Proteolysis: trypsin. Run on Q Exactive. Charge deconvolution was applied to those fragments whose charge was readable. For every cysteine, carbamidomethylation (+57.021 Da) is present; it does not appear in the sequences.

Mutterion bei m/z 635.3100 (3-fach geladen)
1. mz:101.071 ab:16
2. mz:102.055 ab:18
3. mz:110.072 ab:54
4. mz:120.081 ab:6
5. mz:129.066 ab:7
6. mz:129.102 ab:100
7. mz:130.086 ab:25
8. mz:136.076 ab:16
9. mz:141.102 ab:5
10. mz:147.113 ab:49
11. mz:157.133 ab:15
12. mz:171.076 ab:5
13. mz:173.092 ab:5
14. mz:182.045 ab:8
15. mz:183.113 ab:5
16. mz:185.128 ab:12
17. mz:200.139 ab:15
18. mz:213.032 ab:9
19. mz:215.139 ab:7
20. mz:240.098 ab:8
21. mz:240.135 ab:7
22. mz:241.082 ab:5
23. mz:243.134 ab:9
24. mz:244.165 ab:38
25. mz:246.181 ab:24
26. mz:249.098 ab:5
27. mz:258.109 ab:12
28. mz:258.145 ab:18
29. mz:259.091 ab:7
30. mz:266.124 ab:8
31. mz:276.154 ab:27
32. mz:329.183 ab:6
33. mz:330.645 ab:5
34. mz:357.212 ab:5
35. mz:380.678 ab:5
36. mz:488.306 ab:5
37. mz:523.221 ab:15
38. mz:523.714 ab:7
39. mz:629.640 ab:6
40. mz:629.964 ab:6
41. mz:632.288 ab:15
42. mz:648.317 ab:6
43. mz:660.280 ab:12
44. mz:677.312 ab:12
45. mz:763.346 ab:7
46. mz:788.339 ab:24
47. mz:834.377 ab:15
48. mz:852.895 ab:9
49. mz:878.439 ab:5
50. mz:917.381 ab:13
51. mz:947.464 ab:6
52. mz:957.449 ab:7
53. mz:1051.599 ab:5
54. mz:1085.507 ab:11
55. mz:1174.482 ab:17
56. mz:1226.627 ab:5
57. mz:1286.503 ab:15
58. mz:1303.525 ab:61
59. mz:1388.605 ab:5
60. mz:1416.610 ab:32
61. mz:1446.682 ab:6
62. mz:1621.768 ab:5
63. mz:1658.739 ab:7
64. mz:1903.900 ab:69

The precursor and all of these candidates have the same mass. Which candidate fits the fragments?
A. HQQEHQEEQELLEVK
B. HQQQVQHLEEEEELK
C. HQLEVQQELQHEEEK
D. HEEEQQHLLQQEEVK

Answer: A

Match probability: 99%
Interpreted peaks:
* 147.113 = y1 +K
* 246.181 = y2 +V
* 488.306 = y4 +LE
* 266.124 = b2 +HQ
* 523.221 = b4 +QE
* 660.280 = b5 +H
* 330.645 = b5++
* 788.339 = b6 +Q
* 917.381 = b7 +E
* 523.714 = b8++ +E
* 1174.482 = b9 +Q
* 1303.525 = b10 +E
* 1416.610 = b11 +L
* 1658.739 = b13 +LE
* 129.102 = y1-H2O
* 130.086 = y1-NH3
* 357.212 = y3-H2O
* 1226.627 = y10-H2O
* 1621.768 = y13-NH3
* 249.098 = b2-NH3
* 1286.503 = b10-NH3
* 632.288 = a5
* 1388.605 = a11
* 629.640 = parent-NH3+++
* 1903.900 = parent
* 215.139 = internal EL-CO
* 240.098 = internal QE-H2O
* 241.082 = internal EE-H2O
* 243.134 = internal EL
* 258.109 = internal QE
* 259.091 = internal EE
* 101.071 = immonium Q
* 102.055 = immonium E
* 110.072 = immonium H